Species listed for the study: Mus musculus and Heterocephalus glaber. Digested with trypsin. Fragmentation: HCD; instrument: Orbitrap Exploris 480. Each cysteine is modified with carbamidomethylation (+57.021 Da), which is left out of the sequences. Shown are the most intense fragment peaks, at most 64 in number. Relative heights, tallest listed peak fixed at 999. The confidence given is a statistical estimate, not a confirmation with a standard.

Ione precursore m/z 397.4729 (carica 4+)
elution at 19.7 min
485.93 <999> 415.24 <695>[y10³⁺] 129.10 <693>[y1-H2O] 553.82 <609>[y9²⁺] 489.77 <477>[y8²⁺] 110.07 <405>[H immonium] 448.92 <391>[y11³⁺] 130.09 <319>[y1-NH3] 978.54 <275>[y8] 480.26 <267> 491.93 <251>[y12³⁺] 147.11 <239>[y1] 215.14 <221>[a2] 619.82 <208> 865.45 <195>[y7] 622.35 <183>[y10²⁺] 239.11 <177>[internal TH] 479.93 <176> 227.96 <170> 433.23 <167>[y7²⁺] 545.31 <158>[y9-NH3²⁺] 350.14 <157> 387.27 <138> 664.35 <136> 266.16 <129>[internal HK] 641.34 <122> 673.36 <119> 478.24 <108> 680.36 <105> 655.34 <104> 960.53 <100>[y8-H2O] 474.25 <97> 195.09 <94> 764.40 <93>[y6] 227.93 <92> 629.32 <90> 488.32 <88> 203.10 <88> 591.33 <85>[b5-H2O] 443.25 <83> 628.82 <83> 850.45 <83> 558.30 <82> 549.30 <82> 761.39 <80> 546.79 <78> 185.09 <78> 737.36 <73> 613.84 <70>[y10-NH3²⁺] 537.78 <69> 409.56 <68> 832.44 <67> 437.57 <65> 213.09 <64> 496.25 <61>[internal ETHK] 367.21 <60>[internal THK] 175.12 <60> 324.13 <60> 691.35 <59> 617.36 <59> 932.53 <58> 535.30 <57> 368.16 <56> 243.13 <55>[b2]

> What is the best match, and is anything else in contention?
  IETHKLTFRENAK 99%

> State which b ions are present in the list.
b2.

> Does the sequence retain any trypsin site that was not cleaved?
2, after K5 and R9.